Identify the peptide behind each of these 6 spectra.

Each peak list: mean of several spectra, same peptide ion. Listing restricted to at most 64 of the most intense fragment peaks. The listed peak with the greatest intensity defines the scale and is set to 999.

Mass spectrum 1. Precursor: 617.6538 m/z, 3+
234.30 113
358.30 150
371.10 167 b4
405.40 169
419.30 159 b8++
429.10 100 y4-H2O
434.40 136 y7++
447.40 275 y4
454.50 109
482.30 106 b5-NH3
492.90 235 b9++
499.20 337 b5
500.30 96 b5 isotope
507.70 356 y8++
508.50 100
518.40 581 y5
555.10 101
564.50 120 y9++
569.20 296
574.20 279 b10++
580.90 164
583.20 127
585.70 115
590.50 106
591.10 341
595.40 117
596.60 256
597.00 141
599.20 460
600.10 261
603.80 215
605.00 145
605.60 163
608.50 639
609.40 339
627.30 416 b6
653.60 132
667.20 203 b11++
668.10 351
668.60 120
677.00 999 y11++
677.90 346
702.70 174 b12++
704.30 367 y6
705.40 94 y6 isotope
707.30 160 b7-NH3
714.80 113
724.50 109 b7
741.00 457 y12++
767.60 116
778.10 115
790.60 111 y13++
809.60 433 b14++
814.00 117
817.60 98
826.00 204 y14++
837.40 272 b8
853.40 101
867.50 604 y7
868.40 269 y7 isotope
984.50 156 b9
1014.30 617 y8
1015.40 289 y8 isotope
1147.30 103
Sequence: LSAVQQPIM(+15.99)YWANVSK (confidence 0.99)

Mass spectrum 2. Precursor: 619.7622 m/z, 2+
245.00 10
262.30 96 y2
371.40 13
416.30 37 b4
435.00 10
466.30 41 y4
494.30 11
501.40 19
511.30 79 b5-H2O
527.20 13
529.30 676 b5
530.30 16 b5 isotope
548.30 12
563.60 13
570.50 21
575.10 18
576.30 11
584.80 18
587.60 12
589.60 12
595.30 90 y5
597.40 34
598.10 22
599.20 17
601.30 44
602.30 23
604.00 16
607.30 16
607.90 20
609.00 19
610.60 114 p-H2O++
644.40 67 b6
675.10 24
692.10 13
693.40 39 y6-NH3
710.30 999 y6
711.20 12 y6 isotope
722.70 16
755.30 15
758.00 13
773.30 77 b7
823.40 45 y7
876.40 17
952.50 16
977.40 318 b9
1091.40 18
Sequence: SAQEIDEGFNE (confidence 0.99)

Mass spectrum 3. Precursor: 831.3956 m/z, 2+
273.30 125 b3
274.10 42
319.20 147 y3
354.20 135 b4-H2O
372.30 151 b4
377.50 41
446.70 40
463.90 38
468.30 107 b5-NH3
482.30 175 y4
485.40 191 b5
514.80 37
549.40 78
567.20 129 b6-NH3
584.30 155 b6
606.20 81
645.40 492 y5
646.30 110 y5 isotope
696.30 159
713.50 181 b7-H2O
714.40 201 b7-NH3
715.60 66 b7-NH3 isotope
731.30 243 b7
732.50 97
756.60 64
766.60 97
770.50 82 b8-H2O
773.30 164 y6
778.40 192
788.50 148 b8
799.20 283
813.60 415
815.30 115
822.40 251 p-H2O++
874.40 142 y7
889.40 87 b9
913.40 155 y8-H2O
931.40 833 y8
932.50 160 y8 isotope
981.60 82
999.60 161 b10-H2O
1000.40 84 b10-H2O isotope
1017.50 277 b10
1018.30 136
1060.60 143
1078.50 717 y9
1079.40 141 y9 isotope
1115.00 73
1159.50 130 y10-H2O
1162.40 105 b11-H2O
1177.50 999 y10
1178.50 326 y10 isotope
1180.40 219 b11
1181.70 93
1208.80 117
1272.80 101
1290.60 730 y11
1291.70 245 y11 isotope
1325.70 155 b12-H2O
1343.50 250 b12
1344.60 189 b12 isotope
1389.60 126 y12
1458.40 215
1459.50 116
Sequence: SNAVIVM(+15.99)GTQYYDGK (confidence 0.99)

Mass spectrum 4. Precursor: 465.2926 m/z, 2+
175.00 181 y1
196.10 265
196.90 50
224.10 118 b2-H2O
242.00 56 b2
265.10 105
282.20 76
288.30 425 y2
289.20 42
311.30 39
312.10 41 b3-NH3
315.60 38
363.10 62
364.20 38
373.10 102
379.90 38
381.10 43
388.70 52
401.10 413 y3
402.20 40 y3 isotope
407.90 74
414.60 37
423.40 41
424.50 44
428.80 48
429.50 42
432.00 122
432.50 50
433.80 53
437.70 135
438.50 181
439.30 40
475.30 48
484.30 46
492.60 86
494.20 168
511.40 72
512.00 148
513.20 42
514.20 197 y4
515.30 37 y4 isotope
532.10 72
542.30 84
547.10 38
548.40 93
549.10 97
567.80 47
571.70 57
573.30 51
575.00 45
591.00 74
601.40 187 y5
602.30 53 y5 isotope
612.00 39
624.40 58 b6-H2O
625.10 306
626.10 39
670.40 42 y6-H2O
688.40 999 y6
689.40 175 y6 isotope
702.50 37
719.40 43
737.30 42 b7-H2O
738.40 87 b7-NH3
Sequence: QLSSLILR (confidence 0.99)

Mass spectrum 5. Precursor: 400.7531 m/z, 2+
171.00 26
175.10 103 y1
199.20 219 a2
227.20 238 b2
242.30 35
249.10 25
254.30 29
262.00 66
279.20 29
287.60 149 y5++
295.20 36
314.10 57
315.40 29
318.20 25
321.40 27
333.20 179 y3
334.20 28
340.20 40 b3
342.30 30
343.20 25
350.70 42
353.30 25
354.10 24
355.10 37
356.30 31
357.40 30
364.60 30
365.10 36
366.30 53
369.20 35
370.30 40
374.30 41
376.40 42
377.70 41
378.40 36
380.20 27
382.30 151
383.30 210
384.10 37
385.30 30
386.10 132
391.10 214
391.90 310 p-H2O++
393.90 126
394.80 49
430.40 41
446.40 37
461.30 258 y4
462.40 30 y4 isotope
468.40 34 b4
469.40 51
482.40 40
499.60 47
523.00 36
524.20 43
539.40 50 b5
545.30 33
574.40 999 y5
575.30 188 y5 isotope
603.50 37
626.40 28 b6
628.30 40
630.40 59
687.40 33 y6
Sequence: LLLQASR (confidence 0.99)

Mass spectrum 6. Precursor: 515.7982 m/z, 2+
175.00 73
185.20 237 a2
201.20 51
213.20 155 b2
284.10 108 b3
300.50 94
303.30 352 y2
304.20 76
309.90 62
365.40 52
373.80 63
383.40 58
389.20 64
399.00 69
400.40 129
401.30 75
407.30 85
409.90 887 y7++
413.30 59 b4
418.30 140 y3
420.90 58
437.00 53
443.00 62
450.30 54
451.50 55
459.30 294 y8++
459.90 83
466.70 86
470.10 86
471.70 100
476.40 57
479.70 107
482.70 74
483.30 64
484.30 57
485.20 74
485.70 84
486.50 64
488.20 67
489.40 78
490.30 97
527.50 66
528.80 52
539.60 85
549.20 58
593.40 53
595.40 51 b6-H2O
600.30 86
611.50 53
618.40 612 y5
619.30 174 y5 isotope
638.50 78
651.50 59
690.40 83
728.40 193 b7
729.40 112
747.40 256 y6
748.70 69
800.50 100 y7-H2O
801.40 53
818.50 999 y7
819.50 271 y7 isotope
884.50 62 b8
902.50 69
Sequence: LVAETVDRK (confidence 0.99)

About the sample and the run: The sample analysed here came from Schizosaccharomyces pombe. How were the ions fragmented? By CID. Fragments were measured at unit resolution, so match them within 0.5 m/z.